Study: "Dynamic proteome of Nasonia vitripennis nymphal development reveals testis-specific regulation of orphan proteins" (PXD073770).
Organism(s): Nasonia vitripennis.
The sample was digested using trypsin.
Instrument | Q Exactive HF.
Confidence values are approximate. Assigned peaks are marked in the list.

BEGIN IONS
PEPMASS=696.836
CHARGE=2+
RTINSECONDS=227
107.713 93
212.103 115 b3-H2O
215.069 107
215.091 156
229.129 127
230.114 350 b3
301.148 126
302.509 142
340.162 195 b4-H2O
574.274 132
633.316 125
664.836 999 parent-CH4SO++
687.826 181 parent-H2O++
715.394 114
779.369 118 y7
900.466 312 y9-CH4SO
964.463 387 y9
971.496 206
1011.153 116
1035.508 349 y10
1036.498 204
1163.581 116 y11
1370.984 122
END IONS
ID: GATQAGQNM[Oxidation]GASRK
Confidence in the match: 90%
Elemental formula: C53H93N21O21S; Calculated monoisotopic mass: 1391.6576 Da; Intensity explained: 64%; Bonds covered: 4 of 13; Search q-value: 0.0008; Residues the ladder does not order: G1-T3, G6-Q7, N8-K14